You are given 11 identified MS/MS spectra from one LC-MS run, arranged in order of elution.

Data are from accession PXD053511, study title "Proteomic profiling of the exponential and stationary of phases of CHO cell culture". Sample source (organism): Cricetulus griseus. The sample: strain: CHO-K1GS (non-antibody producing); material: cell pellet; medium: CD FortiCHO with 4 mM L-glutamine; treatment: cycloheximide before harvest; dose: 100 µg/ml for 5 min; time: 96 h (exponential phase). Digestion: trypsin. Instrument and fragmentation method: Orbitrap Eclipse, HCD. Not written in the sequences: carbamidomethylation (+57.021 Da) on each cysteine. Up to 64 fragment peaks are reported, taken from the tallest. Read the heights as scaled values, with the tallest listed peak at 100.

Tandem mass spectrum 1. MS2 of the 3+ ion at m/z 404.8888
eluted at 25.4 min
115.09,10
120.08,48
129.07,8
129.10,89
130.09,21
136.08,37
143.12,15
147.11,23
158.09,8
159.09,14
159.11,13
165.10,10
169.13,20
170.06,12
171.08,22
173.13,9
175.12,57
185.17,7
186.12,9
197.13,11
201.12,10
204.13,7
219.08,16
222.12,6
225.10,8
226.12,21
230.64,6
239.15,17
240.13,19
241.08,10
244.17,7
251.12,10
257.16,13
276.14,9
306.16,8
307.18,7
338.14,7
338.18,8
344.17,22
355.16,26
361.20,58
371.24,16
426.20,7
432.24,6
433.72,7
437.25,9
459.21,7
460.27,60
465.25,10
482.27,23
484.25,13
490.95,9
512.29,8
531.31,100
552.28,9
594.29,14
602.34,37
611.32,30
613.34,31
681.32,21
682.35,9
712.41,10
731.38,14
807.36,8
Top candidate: KQPQEAAVWR (almost certain, 99%)
Fragment ions:
m/z 531.31: y4
m/z 460.27: y3
m/z 361.20: y2
m/z 175.12: y1
m/z 120.08: b2-H2O++
m/z 602.34: y5
m/z 611.32: b5
m/z 355.16: internal PQE
m/z 482.27: b4
m/z 344.17: y2-NH3
m/z 226.12: internal QP
m/z 240.13: b2-NH3
m/z 239.15: b2-H2O
m/z 159.09: Imm-W
m/z 731.38: y6
m/z 594.29: b5-NH3
m/z 257.16: b2
m/z 465.25: b4-NH3
m/z 682.35: b6
m/z 158.09: y1-NH3
m/z 306.16: b5++
m/z 426.20: internal PQEA
m/z 230.64: y3++
m/z 222.12: y3-NH3++

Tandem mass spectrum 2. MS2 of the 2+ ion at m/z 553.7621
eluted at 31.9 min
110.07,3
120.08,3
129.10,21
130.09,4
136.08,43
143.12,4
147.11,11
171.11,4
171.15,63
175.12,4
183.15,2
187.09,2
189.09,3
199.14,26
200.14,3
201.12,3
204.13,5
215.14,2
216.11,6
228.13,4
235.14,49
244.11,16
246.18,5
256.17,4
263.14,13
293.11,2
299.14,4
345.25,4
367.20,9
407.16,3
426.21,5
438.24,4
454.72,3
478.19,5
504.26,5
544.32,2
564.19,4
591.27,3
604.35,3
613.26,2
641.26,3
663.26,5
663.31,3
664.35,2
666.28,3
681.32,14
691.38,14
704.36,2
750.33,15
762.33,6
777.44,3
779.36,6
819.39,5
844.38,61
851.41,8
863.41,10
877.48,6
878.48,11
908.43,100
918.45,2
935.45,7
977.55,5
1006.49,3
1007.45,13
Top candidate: VYYENAYGK (almost certain, 99%)
Fragment ions:
m/z 844.38: y7
m/z 235.14: a2
m/z 136.08: Imm-Y
m/z 129.10: y1-H2O
m/z 681.32: y6
m/z 1007.45: y8
m/z 263.14: b2
m/z 147.11: y1
m/z 367.20: y3
m/z 478.19: internal YENA
m/z 204.13: y2
m/z 130.09: y1-NH3
m/z 438.24: y4
m/z 407.16: internal YEN
m/z 663.31: y6-H2O
Likely co-fragmented peptide: VVGCSCVVVK (2+), giving b2 199.14, y2 246.18, b3 256.17, y3 345.25, y5 604.35, b6 663.26, y6 691.38, b7 762.33, y7 851.41, y8 908.43

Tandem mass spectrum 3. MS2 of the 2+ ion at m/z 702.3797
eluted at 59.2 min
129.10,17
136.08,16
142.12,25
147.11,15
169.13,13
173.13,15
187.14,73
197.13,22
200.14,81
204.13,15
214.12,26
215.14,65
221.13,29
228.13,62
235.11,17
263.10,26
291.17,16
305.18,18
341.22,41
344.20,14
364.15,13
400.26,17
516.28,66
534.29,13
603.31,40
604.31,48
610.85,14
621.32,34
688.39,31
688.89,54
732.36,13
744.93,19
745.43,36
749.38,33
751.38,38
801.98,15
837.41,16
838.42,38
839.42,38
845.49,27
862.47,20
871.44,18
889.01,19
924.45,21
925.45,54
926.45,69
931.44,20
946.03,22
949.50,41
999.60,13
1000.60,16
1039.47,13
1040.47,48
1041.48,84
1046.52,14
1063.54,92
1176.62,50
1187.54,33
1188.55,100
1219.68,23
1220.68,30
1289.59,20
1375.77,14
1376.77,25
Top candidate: NLLNSLQSSGVGSK (almost certain, 99%)
Fragment ions:
m/z 1063.54: y11
m/z 200.14: a2
m/z 516.28: y6-H2O
m/z 228.13: b2
m/z 1176.62: y12
m/z 341.22: b3
m/z 949.50: y10
m/z 603.31: y7-H2O
m/z 621.32: y7
m/z 749.38: y8
m/z 862.47: y9
m/z 129.10: y1-H2O
m/z 291.17: y3
m/z 147.11: y1
m/z 1046.52: y11-NH3
m/z 534.29: y6
m/z 732.36: y8-NH3
Likely co-fragmented peptide: VNNSSLIGVGYTQTLRPGVK (3+), giving b2 214.12, y4 400.26, y9 999.60, y11 1219.68, y13 1375.77

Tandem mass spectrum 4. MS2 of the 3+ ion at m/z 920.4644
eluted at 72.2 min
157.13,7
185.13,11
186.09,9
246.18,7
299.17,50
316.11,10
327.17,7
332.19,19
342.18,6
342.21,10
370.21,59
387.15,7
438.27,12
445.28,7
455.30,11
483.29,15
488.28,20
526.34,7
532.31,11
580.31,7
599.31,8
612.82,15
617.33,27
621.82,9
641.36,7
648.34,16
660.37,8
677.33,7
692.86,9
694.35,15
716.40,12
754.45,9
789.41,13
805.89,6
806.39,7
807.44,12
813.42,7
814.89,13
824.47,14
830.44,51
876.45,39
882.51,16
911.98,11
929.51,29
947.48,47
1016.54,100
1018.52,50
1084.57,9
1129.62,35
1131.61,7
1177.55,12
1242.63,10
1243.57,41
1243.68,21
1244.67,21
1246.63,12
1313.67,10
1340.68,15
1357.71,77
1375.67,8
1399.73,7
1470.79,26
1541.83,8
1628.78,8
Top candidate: KGLQVDLQSDGTAAEDIAASEQSLGQK (almost certain, 99%)
Fragment ions:
m/z 1018.52: y10
m/z 947.48: y9
m/z 876.45: y8
m/z 332.19: y3
m/z 648.34: b13-H2O++
m/z 882.51: b8
m/z 612.82: b12-H2O++
m/z 789.41: y7
m/z 814.89: b16++
m/z 1246.63: y12
m/z 532.31: y5
m/z 316.11: internal AED
m/z 1313.67: b13
m/z 1242.63: b12
m/z 1084.57: b10
m/z 621.82: b12++
m/z 754.45: b7
m/z 692.86: b14++
m/z 1375.67: y13
m/z 660.37: y6
m/z 1628.78: b16
m/z 641.36: b6
m/z 526.34: b5
m/z 1131.61: y11
m/z 806.39: b16-H2O++ isotope
m/z 445.28: y4
m/z 387.15: internal AAED
m/z 805.89: b16-H2O++
Likely co-fragmented peptide: ALNALNNLSVNVENQVK (2+), giving b2 185.13, y2 246.18, b3 299.17, b4 370.21, b5 483.29, y4 488.28, y5 617.33, y6 716.40, b8 824.47, y7 830.44, y8 929.51, y9 1016.54, y10 1129.62, y12 1357.71, y13 1470.79, y14 1541.83

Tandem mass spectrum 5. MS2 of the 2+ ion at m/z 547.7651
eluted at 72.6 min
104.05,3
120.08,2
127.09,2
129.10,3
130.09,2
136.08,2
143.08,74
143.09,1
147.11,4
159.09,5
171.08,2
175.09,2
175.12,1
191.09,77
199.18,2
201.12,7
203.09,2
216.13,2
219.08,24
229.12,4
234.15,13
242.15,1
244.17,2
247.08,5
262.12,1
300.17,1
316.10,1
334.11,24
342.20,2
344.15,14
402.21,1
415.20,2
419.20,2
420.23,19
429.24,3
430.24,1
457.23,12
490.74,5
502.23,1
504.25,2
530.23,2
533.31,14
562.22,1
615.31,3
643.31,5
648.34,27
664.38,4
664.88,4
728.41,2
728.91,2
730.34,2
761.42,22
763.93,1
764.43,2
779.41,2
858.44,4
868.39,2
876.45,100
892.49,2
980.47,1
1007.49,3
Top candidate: SMDIDLWSK (almost certain, 99%)
Fragment ions:
m/z 876.45: y7
m/z 191.09: a2
m/z 648.34: y5
m/z 334.11: b3
m/z 219.08: b2
m/z 761.42: y6
m/z 420.23: y3
m/z 344.15: internal DID
m/z 533.31: y4
m/z 234.15: y2
m/z 457.23: internal DIDL
m/z 201.12: internal DI-CO
m/z 247.08: internal MD
m/z 159.09: Imm-W
m/z 229.12: internal DI
m/z 147.11: y1
m/z 858.44: y7-H2O
m/z 129.10: y1-H2O
m/z 104.05: Imm-M
m/z 1007.49: y8
m/z 342.20: internal IDL
m/z 415.20: internal DLW
m/z 504.25: y8++
m/z 130.09: y1-NH3
m/z 216.13: y2-H2O
m/z 316.10: b3-H2O
m/z 502.23: internal DLWS
m/z 562.22: b5
m/z 300.17: internal LW
m/z 402.21: y3-H2O

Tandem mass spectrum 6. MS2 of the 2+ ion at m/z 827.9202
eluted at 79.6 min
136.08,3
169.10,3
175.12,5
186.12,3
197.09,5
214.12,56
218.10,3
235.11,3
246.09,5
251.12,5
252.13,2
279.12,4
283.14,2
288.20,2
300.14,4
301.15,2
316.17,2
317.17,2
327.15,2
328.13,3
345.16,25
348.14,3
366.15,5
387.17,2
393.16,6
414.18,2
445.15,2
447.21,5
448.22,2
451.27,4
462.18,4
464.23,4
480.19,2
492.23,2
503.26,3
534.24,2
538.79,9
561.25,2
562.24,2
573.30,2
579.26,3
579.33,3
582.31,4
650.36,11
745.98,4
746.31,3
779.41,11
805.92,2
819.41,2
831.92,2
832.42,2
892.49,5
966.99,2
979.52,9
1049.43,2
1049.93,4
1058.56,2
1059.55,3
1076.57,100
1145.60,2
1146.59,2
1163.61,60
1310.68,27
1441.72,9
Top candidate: VNMFSPSLEAQYIR (almost certain, 99%)
Fragment ions:
m/z 1076.57: y9
m/z 1163.61: y10
m/z 214.12: b2
m/z 1310.68: y11
m/z 345.16: b3
m/z 650.36: y5
m/z 779.41: y6
m/z 538.79: y9++
m/z 979.52: y8
m/z 1441.72: y12
m/z 393.16: internal NMF
m/z 246.09: internal NM
m/z 892.49: y7
m/z 197.09: b2-NH3
m/z 175.12: y1
m/z 251.12: internal MF-CO
m/z 366.15: internal MFS
m/z 279.12: internal MF
m/z 464.23: a4
m/z 582.31: y10++
m/z 451.27: y3
m/z 579.33: y4
m/z 579.26: b5
m/z 328.13: b3-NH3
m/z 218.10: internal NM-CO
m/z 1059.55: y9-NH3
m/z 348.14: internal MFS-H2O
m/z 235.11: internal FS
m/z 186.12: a2
m/z 136.08: Imm-Y
m/z 480.19: internal NMFS
m/z 288.20: y2
m/z 561.25: b5-H2O
m/z 562.24: b5-NH3
m/z 492.23: b4
m/z 1146.59: y10-H2O isotope
m/z 573.30: y10-H2O++
m/z 1145.60: y10-H2O
m/z 317.17: a3
m/z 1058.56: y9-H2O
m/z 327.15: b3-H2O
m/z 819.41: precursor-NH3++

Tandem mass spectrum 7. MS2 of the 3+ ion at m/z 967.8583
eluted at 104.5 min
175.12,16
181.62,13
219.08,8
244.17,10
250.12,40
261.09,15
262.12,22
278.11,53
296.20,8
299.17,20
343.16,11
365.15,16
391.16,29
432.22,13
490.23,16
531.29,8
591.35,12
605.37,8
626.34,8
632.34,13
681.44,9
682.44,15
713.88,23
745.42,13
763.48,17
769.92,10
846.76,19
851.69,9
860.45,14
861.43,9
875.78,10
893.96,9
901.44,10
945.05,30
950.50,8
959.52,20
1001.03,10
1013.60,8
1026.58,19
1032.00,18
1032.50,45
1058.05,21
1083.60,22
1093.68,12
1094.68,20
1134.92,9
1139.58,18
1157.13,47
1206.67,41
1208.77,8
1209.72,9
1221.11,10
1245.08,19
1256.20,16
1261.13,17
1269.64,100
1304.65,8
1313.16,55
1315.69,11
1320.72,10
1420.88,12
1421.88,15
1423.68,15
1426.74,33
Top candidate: FNEVVFNYPTRPDIPVLQGLNLEVK (highly likely, 90%)
Fragment ions:
m/z 1157.13: y20++
m/z 1206.67: y21++
m/z 945.05: y17++
m/z 391.16: b3
m/z 1083.60: y19++
m/z 262.12: b2
m/z 299.17: internal LQG
m/z 1026.58: y18++
m/z 490.23: b4
m/z 1256.20: y22++
m/z 343.16: internal NEV
m/z 1320.72: y23++
m/z 1209.72: y11
m/z 1013.60: y9
m/z 605.37: y11++
Likely co-fragmented peptide: NYSPYYNTIDDLKDQIVDLTVGNNK (3+), giving b2 278.11, b3 365.15, y4 432.22, y5 531.29, y6 632.34, y7 745.42, y8 860.45, y9 959.52, y12 1315.69

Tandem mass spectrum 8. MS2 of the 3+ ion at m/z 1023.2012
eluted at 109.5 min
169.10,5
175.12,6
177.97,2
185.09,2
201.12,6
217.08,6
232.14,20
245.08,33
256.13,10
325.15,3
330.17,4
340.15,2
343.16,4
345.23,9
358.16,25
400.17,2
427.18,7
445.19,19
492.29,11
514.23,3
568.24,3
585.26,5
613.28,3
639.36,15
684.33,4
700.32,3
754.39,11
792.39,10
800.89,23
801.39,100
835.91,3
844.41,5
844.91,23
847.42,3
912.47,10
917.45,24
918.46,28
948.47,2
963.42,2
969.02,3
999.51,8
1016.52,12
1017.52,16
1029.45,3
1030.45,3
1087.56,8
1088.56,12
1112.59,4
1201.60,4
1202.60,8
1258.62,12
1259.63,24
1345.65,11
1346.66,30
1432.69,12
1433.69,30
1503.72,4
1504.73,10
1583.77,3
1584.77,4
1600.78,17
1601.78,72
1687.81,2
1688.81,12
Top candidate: LLDEYNVTPSPPGTVLTSALSPVLCGPNR (highly likely, 90%)
Fragment ions:
m/z 1017.52: precursor-NH3+++
m/z 912.47: y8
m/z 999.51: y9
m/z 175.12: y1
m/z 1112.59: y10
m/z 847.42: b7
m/z 948.47: b8
Likely co-fragmented peptide: DELSPASSGNAVYDFFIGR (2+), giving y2 232.14, b2 245.08, y3 345.23, b3 358.16, b4 445.19, y4 492.29, b6 613.28, y5 639.36, b7 700.32, y6 754.39, y7 917.45, y8 1016.52, b11 1029.45, y9 1087.56, y10 1201.60, y11 1258.62, y12 1345.65, y13 1432.69, y14 1503.72, y15 1600.78, y16 1687.81

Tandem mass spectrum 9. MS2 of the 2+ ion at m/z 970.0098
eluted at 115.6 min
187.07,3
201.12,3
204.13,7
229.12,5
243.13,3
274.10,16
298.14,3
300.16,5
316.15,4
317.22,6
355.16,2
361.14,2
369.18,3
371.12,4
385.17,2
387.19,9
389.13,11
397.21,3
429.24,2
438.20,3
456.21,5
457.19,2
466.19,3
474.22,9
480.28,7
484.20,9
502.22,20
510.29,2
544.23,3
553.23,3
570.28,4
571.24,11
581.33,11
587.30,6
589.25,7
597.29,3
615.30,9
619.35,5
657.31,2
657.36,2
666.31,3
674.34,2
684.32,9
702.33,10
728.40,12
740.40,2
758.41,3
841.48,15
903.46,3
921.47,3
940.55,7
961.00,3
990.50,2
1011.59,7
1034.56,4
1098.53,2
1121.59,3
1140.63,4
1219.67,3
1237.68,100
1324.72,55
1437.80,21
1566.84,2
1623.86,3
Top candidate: LDSGELSPEAVLFTYLGK (almost certain, 99%)
Fragment ions:
m/z 1237.68: y11
m/z 1324.72: y12
m/z 1437.80: y13
m/z 502.22: b5
m/z 274.10: internal SGE
m/z 841.48: y7
m/z 728.40: y6
m/z 581.33: y5
m/z 389.13: internal DSGE
m/z 702.33: b7
m/z 484.20: b5-H2O
m/z 387.19: internal SGEL
m/z 684.32: b7-H2O
m/z 474.22: a5
m/z 615.30: b6
m/z 480.28: y4
m/z 940.55: y8
m/z 1011.59: y9
m/z 204.13: y2
m/z 587.30: a6
m/z 317.22: y3
m/z 300.16: internal GEL
m/z 619.35: y11++
m/z 229.12: b2
m/z 316.15: b3
m/z 1140.63: y10
m/z 597.29: b6-H2O
m/z 187.07: internal GE
m/z 298.14: b3-H2O
m/z 201.12: a2
m/z 961.00: precursor-H2O++
m/z 243.13: internal EL
m/z 397.21: internal PEAV
m/z 1219.67: y11-H2O
m/z 1623.86: y15
m/z 355.16: b4-H2O
m/z 1098.53: b11
m/z 1566.84: y14
m/z 674.34: a7
m/z 657.36: internal PEAVLF
m/z 510.29: internal PEAVL
m/z 385.17: internal SPEA

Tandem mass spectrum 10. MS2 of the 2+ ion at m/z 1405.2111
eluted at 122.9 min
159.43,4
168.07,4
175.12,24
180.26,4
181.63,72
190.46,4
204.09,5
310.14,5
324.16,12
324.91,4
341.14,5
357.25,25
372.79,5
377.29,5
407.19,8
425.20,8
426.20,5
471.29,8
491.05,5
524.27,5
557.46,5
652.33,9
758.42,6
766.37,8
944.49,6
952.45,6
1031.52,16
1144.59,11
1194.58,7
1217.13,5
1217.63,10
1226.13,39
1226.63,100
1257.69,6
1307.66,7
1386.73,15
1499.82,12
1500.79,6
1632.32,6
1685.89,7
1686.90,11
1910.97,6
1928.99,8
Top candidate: ETQPPETVQNWIELLSGETWNPLK (highly likely, 90%)
Fragment ions:
m/z 1226.63: y21++ isotope
m/z 1226.13: y21++
m/z 357.25: y3
m/z 1031.52: y9
m/z 1386.73: y12
m/z 324.16: internal PPE
m/z 1499.82: y13
m/z 1144.59: y10
m/z 1686.90: y14 isotope
m/z 1217.63: y21-NH3++
m/z 652.33: internal PPETVQ
m/z 471.29: y4
m/z 425.20: internal PPET
m/z 1685.89: y14
m/z 758.42: y6
m/z 944.49: y8
m/z 1910.97: y16-NH3
m/z 1257.69: y11
m/z 524.27: internal PPETV
m/z 1217.13: y21-H2O++
m/z 341.14: b3-H2O

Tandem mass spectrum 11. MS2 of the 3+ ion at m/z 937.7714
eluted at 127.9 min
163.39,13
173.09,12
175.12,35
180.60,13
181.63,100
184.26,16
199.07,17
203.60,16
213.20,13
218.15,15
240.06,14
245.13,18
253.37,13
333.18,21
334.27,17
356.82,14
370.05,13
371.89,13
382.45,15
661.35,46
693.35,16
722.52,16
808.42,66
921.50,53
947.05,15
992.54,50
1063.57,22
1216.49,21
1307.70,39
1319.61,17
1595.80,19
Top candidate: [+42.0106]-MTDQENNNNISSNPFAALFGSLADAK (highly likely, 90%)
Fragment ions:
m/z 808.42: y8
m/z 921.50: y9
m/z 992.54: y10
m/z 661.35: y7
m/z 1307.70: y13
m/z 1063.57: y11
m/z 1216.49: b10
m/z 333.18: y3
m/z 1595.80: y16
m/z 245.13: internal PF
m/z 1319.61: y25++
m/z 218.15: y2